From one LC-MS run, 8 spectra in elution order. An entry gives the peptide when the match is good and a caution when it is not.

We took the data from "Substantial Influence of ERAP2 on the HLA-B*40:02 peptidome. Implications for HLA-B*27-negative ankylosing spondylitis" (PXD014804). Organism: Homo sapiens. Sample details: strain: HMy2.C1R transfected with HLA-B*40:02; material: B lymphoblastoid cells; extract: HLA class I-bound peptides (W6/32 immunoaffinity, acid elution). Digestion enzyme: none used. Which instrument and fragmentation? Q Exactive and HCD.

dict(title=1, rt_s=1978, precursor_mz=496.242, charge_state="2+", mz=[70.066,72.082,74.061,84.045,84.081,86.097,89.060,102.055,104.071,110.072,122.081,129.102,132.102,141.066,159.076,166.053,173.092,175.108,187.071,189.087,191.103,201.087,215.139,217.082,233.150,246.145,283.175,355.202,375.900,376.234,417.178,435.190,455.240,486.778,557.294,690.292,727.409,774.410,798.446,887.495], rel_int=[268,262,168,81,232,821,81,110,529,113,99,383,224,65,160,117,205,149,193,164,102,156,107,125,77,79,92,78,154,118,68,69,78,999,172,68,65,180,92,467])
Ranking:
1) KEADLPM[+15.9949]TA [0.65]
2) ADMVAAAETI [0.10]
3) another sequence or form [0.25]
Peaks accounted for for the first candidate: 70.066 [immonium P], 74.061 [immonium T], 84.045 [immonium E-H2O], 84.081 [immonium K-NH3], 86.097 [immonium L/I], 102.055 [immonium E], 173.092 [y2-H2O], 191.103 [y2], 417.178 [y4-H2O], 435.190 [y4], 557.294 [b5]

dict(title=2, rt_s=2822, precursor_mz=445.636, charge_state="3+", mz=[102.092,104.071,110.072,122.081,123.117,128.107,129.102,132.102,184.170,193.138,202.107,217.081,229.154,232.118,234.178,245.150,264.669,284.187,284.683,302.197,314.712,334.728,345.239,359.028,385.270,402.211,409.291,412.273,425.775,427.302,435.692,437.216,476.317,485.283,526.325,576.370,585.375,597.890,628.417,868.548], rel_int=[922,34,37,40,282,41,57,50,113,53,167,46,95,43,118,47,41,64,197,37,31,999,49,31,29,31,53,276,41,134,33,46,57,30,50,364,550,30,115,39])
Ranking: not identified

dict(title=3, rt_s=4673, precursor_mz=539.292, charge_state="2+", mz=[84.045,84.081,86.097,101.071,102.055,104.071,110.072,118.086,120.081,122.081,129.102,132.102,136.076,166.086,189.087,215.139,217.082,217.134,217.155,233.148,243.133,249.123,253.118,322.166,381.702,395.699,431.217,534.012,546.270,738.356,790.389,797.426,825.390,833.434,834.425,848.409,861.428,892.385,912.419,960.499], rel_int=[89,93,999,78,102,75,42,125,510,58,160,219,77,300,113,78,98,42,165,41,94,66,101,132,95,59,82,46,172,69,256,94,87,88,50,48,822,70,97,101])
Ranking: no peptide assigned

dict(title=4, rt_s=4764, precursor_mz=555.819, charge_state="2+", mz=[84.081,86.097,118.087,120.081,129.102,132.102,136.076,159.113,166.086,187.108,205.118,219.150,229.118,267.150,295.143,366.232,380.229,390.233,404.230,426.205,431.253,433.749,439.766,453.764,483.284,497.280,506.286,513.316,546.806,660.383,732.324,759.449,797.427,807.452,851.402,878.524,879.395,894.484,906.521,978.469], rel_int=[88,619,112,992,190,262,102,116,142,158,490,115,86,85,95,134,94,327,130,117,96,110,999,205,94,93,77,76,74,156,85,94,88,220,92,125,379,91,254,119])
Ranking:
1) RDKLFFVSV [0.90]
Modifications: none | Formula: C53H83N13O13 | Theoretical neutral mass: 1109.6233 Da | Matched intensity: 49% | Protein: AP-3 complex subunit mu-1 (AP3M1, Q9Y2T2) | Position in protein: 61-69 | Taxon: Homo sapiens | Residues whose order the peaks leave open: R1-L4
Peaks accounted for: 84.081 [immonium K-NH3], 86.097 [immonium L/I], 118.087 [y1], 120.081 [immonium F], 187.108 [y2-H2O], 205.118 [y2], 267.150 [internal FF-CO], 295.143 [internal FF], 404.230 [b6^2], 453.764 [b7^2], 497.280 [b8^2], 513.316 [b4], 660.383 [b5], 807.452 [b6], 878.524 [a7], 906.521 [b7]

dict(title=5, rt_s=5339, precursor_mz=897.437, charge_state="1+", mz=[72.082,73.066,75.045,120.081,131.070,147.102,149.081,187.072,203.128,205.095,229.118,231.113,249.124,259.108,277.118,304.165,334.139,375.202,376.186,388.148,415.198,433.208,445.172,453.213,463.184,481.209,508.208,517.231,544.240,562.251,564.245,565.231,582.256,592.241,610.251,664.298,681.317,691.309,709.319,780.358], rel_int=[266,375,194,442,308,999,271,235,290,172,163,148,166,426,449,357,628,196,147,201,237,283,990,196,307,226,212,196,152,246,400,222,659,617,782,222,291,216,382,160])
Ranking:
1) EFEGFVAV [0.95]
Modifications: none | Formula: C43H60N8O13 | Theoretical neutral mass: 896.4280 Da | Matched intensity: 53% | Protein: Dipeptidyl peptidase 3 (DPP3, Q9NY33) | Position in protein: 327-334 | Taxon: Homo sapiens | Residues whose order the peaks leave open: E1-F2, E3-G4
Peaks accounted for: 72.082 [immonium V], 120.081 [immonium F], 249.124 [a2], 277.118 [b2], 304.165 [internal GFV], 334.139 [internal FEG], 375.202 [internal GFVA], 433.208 [internal EGFV], 445.172 [b4-H2O], 463.184 [b4], 481.209 [internal FEGF], 582.256 [a5], 592.241 [b5-H2O], 610.251 [b5], 691.309 [b6-H2O], 709.319 [b6], 780.358 [b7]

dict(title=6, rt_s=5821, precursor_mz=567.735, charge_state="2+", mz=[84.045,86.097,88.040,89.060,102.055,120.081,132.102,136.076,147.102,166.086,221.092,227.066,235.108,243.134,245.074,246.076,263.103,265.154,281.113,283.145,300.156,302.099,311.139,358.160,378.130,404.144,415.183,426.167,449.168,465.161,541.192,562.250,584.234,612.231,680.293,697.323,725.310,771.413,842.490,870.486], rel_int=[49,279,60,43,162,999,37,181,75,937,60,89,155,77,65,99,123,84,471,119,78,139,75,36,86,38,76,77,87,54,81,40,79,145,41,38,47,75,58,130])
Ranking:
1) YFDDALEDF [0.98]
Modifications: none | Formula: C53H67N9O19 | Theoretical neutral mass: 1133.4553 Da | Matched intensity: 80% | Protein: Tetratricopeptide repeat protein 32 (TTC32, Q5I0X7) | Position in protein: 107-115 | Taxon: Homo sapiens | Residues whose order the peaks leave open: Y1-F2
Peaks accounted for: 84.045 [immonium E-H2O], 86.097 [immonium L/I], 88.040 [immonium D], 102.055 [immonium E], 120.081 [immonium F], 136.076 [immonium Y], 166.086 [y1], 243.134 [internal LE], 263.103 [y2-H2O], 281.113 [y2], 283.145 [a2], 300.156 [internal DAL], 302.099 [internal DDA], 311.139 [b2], 358.160 [internal LED], 378.130 [internal FDD], 415.183 [internal DDAL], 426.167 [b3], 449.168 [internal FDDA], 541.192 [b4], 584.234 [a5], 612.231 [b5], 697.323 [a6], 725.310 [b6]

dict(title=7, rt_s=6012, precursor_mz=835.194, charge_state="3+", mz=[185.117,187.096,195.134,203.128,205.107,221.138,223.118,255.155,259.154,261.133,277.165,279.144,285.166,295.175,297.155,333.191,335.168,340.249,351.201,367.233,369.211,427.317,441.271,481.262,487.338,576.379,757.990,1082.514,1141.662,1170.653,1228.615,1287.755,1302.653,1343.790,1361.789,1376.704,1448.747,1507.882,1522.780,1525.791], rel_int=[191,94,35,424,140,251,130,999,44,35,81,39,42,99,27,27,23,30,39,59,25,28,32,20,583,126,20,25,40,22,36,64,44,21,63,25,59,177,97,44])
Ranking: no confident match

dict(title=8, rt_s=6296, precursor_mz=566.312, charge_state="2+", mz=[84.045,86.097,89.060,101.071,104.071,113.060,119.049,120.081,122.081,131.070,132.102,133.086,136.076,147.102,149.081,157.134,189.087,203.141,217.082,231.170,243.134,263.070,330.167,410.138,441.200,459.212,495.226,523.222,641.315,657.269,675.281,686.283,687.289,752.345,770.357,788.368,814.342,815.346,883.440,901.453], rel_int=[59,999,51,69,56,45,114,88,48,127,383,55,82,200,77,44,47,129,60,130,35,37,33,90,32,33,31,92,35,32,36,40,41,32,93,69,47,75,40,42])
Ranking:
1) SELEESLLVL [0.99]
Modifications: none | Formula: C50H86N10O19 | Theoretical neutral mass: 1130.6071 Da | Matched intensity: 55% | Protein: WD repeat-containing protein 3 (WDR3, Q9UNX4) | Position in protein: 818-827 | Taxon: Homo sapiens | Residues whose order the peaks leave open: S1-E2, E5-S6
Peaks accounted for: 84.045 [immonium E-H2O], 86.097 [immonium L/I], 132.102 [y1], 189.087 [a2], 217.082 [b2], 231.170 [y2], 243.134 [internal EL], 330.167 [b3], 441.200 [b4-H2O], 459.212 [b4], 657.269 [b6-H2O], 675.281 [b6], 770.357 [b7-H2O], 788.368 [b7], 883.440 [b8-H2O], 901.453 [b8]